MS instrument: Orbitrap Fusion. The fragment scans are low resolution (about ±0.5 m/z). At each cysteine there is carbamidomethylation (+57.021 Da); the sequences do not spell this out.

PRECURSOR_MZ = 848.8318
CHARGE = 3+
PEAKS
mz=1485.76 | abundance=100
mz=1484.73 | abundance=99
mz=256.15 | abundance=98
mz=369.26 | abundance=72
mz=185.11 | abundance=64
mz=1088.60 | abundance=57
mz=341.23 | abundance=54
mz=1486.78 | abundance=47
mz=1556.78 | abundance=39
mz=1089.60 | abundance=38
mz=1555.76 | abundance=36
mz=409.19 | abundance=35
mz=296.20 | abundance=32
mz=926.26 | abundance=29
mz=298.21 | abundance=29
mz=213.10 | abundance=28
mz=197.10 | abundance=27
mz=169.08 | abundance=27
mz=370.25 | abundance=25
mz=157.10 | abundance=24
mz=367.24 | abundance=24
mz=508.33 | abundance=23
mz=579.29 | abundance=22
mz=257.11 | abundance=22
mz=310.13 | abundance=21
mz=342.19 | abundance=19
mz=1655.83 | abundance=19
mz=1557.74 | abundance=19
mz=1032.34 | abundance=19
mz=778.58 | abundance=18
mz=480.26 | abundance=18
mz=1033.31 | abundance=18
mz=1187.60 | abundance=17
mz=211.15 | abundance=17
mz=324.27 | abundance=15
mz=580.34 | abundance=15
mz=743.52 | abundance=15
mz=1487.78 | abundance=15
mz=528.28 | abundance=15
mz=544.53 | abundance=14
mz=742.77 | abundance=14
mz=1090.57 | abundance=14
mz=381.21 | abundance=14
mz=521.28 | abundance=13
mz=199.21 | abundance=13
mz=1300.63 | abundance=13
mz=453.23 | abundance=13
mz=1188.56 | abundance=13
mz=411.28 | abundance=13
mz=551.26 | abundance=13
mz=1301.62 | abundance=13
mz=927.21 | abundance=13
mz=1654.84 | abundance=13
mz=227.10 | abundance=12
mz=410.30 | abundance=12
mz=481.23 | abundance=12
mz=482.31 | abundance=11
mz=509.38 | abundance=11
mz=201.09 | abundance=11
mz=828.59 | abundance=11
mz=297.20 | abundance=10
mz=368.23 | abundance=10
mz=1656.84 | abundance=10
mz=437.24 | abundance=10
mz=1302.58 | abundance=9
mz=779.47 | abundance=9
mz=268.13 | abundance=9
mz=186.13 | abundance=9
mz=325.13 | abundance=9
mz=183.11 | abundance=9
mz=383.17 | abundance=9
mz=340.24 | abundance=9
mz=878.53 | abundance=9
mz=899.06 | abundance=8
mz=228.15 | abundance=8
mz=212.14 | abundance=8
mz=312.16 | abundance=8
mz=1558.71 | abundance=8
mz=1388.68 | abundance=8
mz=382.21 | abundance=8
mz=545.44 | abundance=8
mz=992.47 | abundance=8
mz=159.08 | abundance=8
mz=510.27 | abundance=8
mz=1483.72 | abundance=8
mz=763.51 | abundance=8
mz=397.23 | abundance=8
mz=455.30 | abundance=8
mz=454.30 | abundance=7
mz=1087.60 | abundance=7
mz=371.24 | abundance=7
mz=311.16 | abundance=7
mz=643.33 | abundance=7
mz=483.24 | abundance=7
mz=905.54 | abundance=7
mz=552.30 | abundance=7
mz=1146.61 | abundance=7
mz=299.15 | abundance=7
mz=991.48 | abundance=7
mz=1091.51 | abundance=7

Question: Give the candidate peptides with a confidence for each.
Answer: LAAIIPDPVVAPSIVPVLK(+8)DEVDR(+10)
ID confidence: 99%

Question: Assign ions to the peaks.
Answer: y4 (528.28), y5 (643.33), y8 (991.48), y9 (1088.60), y10 (1187.60), y11 (1300.63), y13 (1484.73), y13++ (742.77), y14 (1555.76), y14++ (778.58), y15 (1654.84), y17++ (926.26), y19++ (1032.34), b3 (256.15), b4 (369.26), y3-H2O (381.21), a2 (157.10), a4 (341.23), y1 or b2 (185.11), b6 or b12++ (579.29), b4 iso1 (370.25), y9 iso1 (1089.60), y10 iso1 (1188.56), y11 iso1 (1301.62), y13 iso1 (1485.76), y14 iso1 (1556.78)

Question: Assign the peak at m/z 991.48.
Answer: That peak, m/z 991.48, is y8: the last 8 residues (VLKDEVDR), charge 1+.

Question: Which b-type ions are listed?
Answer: b3 and b4.

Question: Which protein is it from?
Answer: Cleavage stimulation factor subunit 3 (CSTF3, Q12996), residues 554 to 577.

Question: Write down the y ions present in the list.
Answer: y4, y5, y8, y9, y10, y11, y13, y14, y15, y17 and y19.